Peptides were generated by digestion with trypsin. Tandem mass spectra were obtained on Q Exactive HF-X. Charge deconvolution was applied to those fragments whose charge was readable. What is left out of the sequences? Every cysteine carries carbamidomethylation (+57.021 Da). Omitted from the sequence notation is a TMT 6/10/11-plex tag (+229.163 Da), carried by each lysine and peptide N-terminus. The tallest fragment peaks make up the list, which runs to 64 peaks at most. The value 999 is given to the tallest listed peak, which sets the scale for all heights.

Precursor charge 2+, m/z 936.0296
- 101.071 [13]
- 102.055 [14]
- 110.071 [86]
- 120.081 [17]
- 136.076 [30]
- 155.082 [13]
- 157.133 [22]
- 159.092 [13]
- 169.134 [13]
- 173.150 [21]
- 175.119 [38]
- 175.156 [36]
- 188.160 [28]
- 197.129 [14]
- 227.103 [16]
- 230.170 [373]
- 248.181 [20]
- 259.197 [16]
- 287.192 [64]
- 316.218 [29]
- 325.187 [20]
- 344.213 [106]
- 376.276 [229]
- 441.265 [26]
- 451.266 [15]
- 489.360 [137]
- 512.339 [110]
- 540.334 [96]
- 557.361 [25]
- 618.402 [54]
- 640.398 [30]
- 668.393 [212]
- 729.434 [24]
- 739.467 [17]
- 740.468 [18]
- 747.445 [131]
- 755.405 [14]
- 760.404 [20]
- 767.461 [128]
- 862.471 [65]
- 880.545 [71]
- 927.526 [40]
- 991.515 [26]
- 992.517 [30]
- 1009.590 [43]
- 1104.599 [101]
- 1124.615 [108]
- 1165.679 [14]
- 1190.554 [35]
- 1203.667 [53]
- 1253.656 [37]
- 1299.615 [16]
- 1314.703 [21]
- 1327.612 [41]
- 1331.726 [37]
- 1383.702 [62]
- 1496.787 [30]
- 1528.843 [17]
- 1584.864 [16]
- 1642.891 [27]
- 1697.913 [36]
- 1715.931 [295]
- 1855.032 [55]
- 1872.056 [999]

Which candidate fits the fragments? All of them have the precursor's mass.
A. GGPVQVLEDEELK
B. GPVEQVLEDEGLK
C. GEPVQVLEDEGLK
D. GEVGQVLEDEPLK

Answer: A, GGPVQVLEDEELK. Series b and y, matched ions: 20 for A, 4 for B, 4 for C and 4 for D.

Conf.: 99%
Peak labels: 376.276 is y(1) +K; 489.360 is y(2) +L; 618.402 is y(3) +E; 747.445 is y(4) +E; 862.471 is y(5) +D; 991.515 is y(6) +E; 1104.599 is y(7) +L; 1203.667 is y(8) +V; 1331.726 is y(9) +Q; 1584.864 is y(12) +GPV; 287.192 is b(1) +G; 344.213 is b(2) +G; 441.265 is b(3) +P; 540.334 is b(4) +V; 668.393 is b(5) +Q; 767.461 is b(6) +V; 880.545 is b(7) +L; 1009.590 is b(8) +E; 1124.615 is b(9) +D; 1253.656 is b(10) +E; 729.434 is y(4)-H2O; 1314.703 is y(9)-NH3; 259.197 is a(1); 316.218 is a(2); 512.339 is a(4); 640.398 is a(5); 739.467 is a(6); 155.082 is internal GP; 169.134 is internal PV-CO; 197.129 is internal PV; 325.187 is internal PVQ; 101.071 is immonium Q; 102.055 is immonium E; 230.170 is cleaved tag; 992.517 is y(6) iso1